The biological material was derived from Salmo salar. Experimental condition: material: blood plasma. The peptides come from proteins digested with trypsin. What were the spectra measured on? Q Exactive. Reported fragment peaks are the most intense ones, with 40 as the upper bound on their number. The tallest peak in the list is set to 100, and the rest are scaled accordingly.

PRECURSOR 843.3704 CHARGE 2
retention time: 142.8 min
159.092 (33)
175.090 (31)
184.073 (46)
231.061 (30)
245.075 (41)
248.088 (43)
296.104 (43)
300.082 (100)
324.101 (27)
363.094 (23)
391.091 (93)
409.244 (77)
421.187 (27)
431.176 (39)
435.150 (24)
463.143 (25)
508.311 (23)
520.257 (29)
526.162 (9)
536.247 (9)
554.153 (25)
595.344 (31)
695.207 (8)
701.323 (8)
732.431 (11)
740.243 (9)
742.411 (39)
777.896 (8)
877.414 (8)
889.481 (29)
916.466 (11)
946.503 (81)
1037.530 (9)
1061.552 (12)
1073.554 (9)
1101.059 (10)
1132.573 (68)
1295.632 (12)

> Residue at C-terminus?
Lysine (K).

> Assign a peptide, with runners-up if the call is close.
- N[Deamidated]DC[Carbamidomethyl]YWGFFSVYVK (prob. 98%)

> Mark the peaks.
{"y3": 409.244, "y4": 508.311, "y5": 595.344, "y6": 742.411, "y7": 889.481, "y8": 946.503, "y9": 1132.573, "y10": 1295.632, "b2": 231.061, "b3": 391.091, "b4": 554.153, "a3": 363.094, "a4": 526.162, "internal C[Carbamidomethyl]Y-CO": 296.104, "internal C[Carbamidomethyl]Y": 324.101, "imm(W)": 159.092}

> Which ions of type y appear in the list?
y3, y4, y5, y6, y7, y8, y9 and y10.